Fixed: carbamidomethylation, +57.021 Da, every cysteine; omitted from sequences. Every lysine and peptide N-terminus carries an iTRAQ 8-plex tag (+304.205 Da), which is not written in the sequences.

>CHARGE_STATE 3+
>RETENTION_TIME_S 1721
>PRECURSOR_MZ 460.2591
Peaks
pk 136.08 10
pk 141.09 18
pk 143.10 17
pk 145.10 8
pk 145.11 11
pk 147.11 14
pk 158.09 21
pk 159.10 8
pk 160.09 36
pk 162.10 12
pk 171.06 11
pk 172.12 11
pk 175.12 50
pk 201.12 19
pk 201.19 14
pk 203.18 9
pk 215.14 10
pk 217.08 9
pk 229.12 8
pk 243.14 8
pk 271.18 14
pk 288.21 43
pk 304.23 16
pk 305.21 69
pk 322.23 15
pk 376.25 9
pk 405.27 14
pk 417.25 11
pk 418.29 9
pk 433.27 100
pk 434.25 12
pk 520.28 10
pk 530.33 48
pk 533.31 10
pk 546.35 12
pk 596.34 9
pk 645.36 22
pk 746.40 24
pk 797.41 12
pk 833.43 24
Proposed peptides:
1. QLSTDLELR (good, 90%)
PTMs: only the fixed ones | Chemical formula: C52[13C]7H103N16[15N]O20 | Calculated mass: 1377.7770 Da | Error: -15.6 ppm | Intensity explained: 63% | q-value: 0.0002 | Order not fixed by the main ion series: none
Annotated peaks: {"b1": 433.27, "tag ion": 305.21, "y1": 175.12, "y4": 530.33, "y2": 288.21, "y7": 833.43, "y6": 746.40, "y5": 645.36, "y1-17": 158.09, "int(LS)": 201.12, "a1": 405.27, "y2-17": 271.18, "b2": 546.35, "y3": 417.25, "int(LE-28)": 215.14, "int(DL)": 229.12, "int(LE)": 243.14}

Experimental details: Taxonomy: Mus musculus. Recorded for this sample: material: cultured fibroblast cells; time: 24 h treatment; medium: DMEM with 10% fetal bovine serum; mixed in run: normal NIH-3T3 and Ras-transformed NIH-3T3 cells treated with vehicle (DMSO), geldanamycin, PU-H71 or pochoxime A. Proteins were proteolysed with trypsin. MS/MS acquired on TripleTOF 5600.